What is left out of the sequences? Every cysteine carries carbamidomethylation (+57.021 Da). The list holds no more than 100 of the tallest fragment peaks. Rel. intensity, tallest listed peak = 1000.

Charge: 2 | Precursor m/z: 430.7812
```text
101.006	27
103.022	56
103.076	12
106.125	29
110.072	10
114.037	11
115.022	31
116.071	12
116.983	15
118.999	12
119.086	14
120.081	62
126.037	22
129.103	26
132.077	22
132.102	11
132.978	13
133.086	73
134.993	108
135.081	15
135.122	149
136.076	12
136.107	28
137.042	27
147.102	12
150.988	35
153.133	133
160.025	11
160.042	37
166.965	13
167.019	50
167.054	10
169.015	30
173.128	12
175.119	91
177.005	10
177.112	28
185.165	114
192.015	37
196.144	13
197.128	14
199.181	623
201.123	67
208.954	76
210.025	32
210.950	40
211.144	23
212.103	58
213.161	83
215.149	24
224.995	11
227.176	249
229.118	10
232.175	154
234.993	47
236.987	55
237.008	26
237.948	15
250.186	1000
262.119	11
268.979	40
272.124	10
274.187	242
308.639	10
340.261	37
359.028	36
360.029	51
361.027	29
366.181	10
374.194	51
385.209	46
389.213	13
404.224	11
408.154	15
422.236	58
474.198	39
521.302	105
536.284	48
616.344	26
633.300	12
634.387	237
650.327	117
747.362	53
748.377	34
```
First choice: LILVGDPK[Label:13C(6)], 99%
Modifications: a heavy SILAC label on K8
Mass error: +0.5 ppm
Matched intensity: 56%
Order taken from the database: G5-D6
What each peak is:
135.122: y1-H2O
136.107: y1-NH3
153.133: y1
185.165: internal-LV-CO
199.181: a2
213.161: internal-LV
227.176: b2
232.175: y2-H2O
250.186: y2
272.124: internal-VGD
340.261: b3
385.209: internal-LVGD
404.224: y4-H2O
422.236: y4
521.302: y5
634.387: y6

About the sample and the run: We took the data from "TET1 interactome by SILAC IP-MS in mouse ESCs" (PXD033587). The sample was taken from Mus musculus. The sample: material: embryonic stem cells; silac mix: Tet1 FLAG IP (light) vs empty vector IP (heavy). Protein cleavage by trypsin. Setup: LTQ Orbitrap Velos, HCD.